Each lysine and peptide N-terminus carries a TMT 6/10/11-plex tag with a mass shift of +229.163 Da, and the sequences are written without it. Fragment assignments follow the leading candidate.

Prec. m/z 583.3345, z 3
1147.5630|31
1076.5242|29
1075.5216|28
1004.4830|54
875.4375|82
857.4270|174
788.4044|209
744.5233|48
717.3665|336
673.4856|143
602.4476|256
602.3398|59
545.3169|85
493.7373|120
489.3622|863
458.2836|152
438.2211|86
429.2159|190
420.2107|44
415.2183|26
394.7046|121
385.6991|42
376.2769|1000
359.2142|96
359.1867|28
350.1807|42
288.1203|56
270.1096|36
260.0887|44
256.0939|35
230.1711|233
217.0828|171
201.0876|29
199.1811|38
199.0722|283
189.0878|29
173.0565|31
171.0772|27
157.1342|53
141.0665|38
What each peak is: 376.28 y1 | 489.36 y2 | 717.37 b5 | 199.07 internal-SE-H2O | 602.45 y3 | 230.17 whole tag | 788.40 b6 | 857.43 b7-H2O | 217.08 internal-SE | 458.28 b2 | 673.49 y4 | 359.21 b1 | 545.32 b3 | 875.44 b7 | 602.34 b4 | 288.12 internal-ASE | 1004.48 b8 | 744.52 y5 | 260.09 internal-SGD | 270.11 internal-ASE-H2O | 173.06 internal-GD | 201.09 internal-EA | 189.09 internal-SE-CO | 1076.52 b9 iso1 | 1075.52 b9
Proposed peptide: EVSGDASEAALLK
Estimated probability: 0.99
Formula: C70[13C]8H132N16[15N]2O26; Calculated monoisotopic mass: 1746.9769 Da; Intensity explained: 83%; Bond coverage: 12 of 12; Observed mass: 1746.982 Da; Order not fixed by the main ion series: none

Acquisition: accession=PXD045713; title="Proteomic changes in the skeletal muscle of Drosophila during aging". Origin (species): Drosophila melanogaster. Recorded for this sample: run type: fraction series; strain: w1118; material: thorax (skeletal muscle), male; mixed conditions: age 1 week and 8 weeks; fraction: 6. Cleavage enzyme: trypsin. Recorded with HCD fragmentation (instrument: Orbitrap Fusion).